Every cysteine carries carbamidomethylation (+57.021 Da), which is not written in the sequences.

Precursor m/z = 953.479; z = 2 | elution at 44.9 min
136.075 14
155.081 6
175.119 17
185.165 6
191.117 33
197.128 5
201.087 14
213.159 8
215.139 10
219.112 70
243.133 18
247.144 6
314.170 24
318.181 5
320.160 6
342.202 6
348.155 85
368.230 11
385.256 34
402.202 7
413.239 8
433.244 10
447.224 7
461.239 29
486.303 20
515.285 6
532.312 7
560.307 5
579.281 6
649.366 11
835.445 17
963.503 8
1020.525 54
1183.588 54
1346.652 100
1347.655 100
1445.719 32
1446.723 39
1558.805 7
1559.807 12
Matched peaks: 175.12: y1 +R, 385.26: y3 +PL, 486.30: y4 +T, 649.37: y5 +Y, 835.45: y6 +W, 963.50: y7 +Q, 1020.53: y8 +G, 1183.59: y9 +Y, 1346.65: y10 +Y, 1445.72: y11 +V, 1558.81: y12 +L, 219.11: b2 +FA, 348.16: b3 +E, 461.24: b4 +L, 560.31: b5 +V, 368.23: y3-NH3, 191.12: a2, 320.16: a3, 433.24: a4, 532.31: a5, 185.17: LV-CO internal, 201.09: AE internal, 213.16: LV internal, 215.14: EL-CO internal, 243.13: EL internal, 314.17: AEL internal, 342.20: ELV internal, 413.24: AELV internal, 136.08: Imm-Y, 1347.66: y10 iso1, 1446.72: y11 iso1, 1559.81: y12 iso1
Best candidate: FAELVYYGQWYTPLR (prob. 99%)
Mods: none | Elemental formula: C94H128N20O23 | Calculated monoisotopic mass: 1904.9461 Da | Cleavages seen: 12 of 14 | Protein match: Argininosuccinate synthase (argG, A3DBU1) | Order taken from the database: F1-A2, P13-L14

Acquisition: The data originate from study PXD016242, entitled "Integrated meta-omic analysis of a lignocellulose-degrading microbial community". Experimental condition: organism: SEM1b microbial consortium (Ruminiclostridium thermocellum, Coprothermobacter proteolyticus, Methanothermobacter thermautotrophicus and others); material: cells from culture; medium: spruce cellulose medium; time: 18 h. Peptides were generated by digestion with trypsin. MS/MS on Q Exactive, fragmentation by HCD.